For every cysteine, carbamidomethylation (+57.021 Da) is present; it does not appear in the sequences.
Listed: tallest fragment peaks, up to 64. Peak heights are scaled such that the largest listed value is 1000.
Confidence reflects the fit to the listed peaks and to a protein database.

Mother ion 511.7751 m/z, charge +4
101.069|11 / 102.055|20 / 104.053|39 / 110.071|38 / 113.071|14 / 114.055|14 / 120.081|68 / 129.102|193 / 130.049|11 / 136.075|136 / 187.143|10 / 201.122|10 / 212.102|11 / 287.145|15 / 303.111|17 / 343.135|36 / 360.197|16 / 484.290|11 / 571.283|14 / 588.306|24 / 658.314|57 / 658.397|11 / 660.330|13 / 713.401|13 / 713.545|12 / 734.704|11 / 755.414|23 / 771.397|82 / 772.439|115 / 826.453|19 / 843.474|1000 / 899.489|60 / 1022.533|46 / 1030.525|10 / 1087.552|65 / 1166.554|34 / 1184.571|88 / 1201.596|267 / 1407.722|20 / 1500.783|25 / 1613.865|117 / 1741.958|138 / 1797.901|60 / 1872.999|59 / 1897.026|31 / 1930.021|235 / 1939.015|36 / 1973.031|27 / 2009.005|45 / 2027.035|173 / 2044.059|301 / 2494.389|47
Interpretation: NGMKLSGREIDVRIDRNA
How sure: 0.90
Formula: C83H146N30O28S; Theoretical neutral mass: 2043.0644 Da; Matched intensity: 62%; Backbone bonds with an ion: 8 of 17; Source protein: Heterogeneous nuclear ribonucleoprotein M (Hnrnpm, Q9D0E1); Protein's organism: Mus musculus; Observed mass: 2043.071 Da
Fragment assignments: 843.474 y7; 2044.059 parent; 1201.596 b11; 1930.021 y17; 1741.958 y15; 1613.865 y14; 1184.571 b11-NH3; 1872.999 y16; 1022.533 parent^2+; 104.053 immonium M; 1500.783 y13; 588.306 y5; 102.055 immonium E; 826.453 y7-NH3; 303.111 b3; 360.197 y3; 571.283 y5-NH3; 201.122 LS internal

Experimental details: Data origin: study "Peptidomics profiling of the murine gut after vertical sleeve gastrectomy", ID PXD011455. Origin (species): Mus musculus. Conditions of this sample: extract: 80% acetonitrile supernatant, HLB solid phase extraction, reduced and alkylated peptides. No protease was added before measurement. MS used: Q Exactive.